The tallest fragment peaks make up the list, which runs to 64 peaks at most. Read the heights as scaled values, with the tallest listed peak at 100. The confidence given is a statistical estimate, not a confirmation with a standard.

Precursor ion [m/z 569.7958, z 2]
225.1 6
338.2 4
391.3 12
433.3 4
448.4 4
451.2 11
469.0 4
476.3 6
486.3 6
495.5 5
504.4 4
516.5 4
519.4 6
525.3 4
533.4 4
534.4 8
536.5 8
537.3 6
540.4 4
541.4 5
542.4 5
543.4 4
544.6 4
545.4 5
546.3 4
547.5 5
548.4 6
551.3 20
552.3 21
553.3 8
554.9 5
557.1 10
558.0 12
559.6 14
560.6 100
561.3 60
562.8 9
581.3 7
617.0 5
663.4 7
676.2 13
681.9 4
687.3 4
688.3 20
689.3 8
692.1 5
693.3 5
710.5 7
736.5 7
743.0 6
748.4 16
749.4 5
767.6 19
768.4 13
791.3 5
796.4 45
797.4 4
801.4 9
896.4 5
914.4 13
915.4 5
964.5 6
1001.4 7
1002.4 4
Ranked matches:
1. HSILPDQSNK	confident, 99%
Modified residues: none
Explained intensity: 34%
Protein's organism: Magallana gigas
Precursor neutral mass: 1137.577 Da
Annotation:
ion	m/z
parent-H2O++	560.6
y6+	688.3
y8+	914.4
b4+	451.2
y7+	801.4
y6+ isotope	689.3
b6+	663.4
y9+	1001.4
b5+	548.4
y4+	476.3
a9+	964.5
b2+	225.1
y8+ isotope	915.4
b7+	791.3
y8-H2O+	896.4
b4-H2O+	433.3
y9+ isotope	1002.4
b3+	338.2

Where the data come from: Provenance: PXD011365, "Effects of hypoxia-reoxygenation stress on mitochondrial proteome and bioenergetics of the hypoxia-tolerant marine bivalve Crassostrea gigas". The sample was taken from Magallana gigas. Experimental condition: material: gill mitochondria; extract: phosphoprotein-enriched mitochondrial proteins. The peptides result from digestion with trypsin. Expect fragment mass errors of up to 0.5 m/z.